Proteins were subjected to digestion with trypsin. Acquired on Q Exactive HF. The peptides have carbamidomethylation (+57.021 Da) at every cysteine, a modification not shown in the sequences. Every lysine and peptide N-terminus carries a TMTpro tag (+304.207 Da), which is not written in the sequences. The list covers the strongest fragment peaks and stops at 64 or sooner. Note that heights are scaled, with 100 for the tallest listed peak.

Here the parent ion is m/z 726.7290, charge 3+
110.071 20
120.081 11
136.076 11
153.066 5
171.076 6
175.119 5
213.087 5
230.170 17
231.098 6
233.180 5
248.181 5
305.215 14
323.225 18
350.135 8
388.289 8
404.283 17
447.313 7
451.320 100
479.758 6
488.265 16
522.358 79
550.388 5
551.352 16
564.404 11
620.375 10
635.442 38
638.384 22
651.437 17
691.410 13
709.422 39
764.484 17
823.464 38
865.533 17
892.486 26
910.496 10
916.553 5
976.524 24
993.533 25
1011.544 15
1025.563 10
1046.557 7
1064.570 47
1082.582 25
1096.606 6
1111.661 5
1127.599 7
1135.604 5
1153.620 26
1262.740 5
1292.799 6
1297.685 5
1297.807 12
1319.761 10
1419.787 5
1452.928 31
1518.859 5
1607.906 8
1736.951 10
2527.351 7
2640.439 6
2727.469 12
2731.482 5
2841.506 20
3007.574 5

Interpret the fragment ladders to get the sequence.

Precursor: m/z 726.7290; charge: 3+; neutral mass: 2177.165 Da.

y series, C-terminal end first, starting from the mass of water plus a proton (19.018):
y1 451.320: +432.302 = K(+304.21)
y2 522.358: +71.038 = A
y3 635.442: +113.084 = L/I
y4 764.484: +129.042 = E
y5 865.533: +101.049 = T
y6 1025.563: +160.030 = C(+57.02)
y7 1096.606: +71.043 = A
Difference between MH+ and the last y ion: 1081.57 = a gap of unknown composition

The b series goes from the N-terminus, and its starting value is a proton (1.007):
b1 404.283: +403.276 = V with the terminal +304.21
b2 551.352: +147.069 = F
b3 638.384: +87.032 = S
b4 709.422: +71.038 = A
b5 823.464: +114.042 = N
b6 910.496: +87.032 = S
b7 1011.544: +101.048 = T
b8 1082.582: +71.038 = A
b9 1153.620: +71.038 = A

Assigned peptide VFSANSTAACTELAK, theoretical mass 2177.165 Da. Caveat: nothing in these steps tells L from I.

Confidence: firm, 99%
Identified fragments: 120.081 is imm(F) | 213.087 is int(TE-H2O) | 231.098 is int(TE) | 305.215 is tag ion | 404.283 is b1 | 451.320 is y1 | 522.358 is y2 | 551.352 is b2 | 620.375 is b3-H2O | 635.442 is y3 | 638.384 is b3 | 691.410 is b4-H2O | 709.422 is b4 | 764.484 is y4 | 823.464 is b5 | 865.533 is y5 | 892.486 is b6-H2O | 910.496 is b6 | 993.533 is b7-H2O | 1011.544 is b7 | 1025.563 is y6 | 1064.570 is b8-H2O | 1082.582 is b8 | 1096.606 is y7 | 1135.604 is b9-H2O | 1153.620 is b9